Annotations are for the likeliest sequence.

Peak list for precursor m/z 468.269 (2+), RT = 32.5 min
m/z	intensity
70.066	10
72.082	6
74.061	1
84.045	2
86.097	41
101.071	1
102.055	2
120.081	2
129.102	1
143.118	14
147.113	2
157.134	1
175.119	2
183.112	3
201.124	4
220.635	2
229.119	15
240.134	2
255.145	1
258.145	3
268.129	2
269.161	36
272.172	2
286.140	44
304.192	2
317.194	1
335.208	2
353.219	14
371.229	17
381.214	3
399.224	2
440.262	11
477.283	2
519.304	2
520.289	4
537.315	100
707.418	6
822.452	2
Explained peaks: 175.119 y1 +R | 272.172 y2 +P | 440.262 y4 +PA | 220.635 y4++ | 537.315 y5 +P | 269.161 y5++ | 707.418 y7 +GI | 822.452 y8 +D | 229.119 b2 +LD | 286.140 b3 +G | 399.224 b4 +I | 255.145 y2-NH3 | 520.289 y5-NH3 | 268.129 b3-H2O | 381.214 b4-H2O | 201.124 a2 | 258.145 a3 | 371.229 a4 | 70.066 Imm-P | 86.097 Imm-L/I
Assignment: LDGIPPAPR
Assignment confidence: 99%
Theoretical neutral mass: 934.5236 Da | Explained intensity: 84% | Bonds covered: 7 of 8 | Source protein: Chaperone protein DnaK2 (dnaK2, P22358) | Position in protein: 454-462

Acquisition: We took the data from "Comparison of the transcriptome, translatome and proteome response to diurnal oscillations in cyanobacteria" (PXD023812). Taxonomy: Synechocystis sp. PCC 6803 substr. GT-I. Sample conditions: strain: PCC 6803 substrain GT-I; material: cells; medium: BG-11; setting: turbidostat photobioreactor, artificial day-night light regime, 7% CO2. Digestion: trypsin. Fragmentation: HCD; instrument: Q Exactive HF.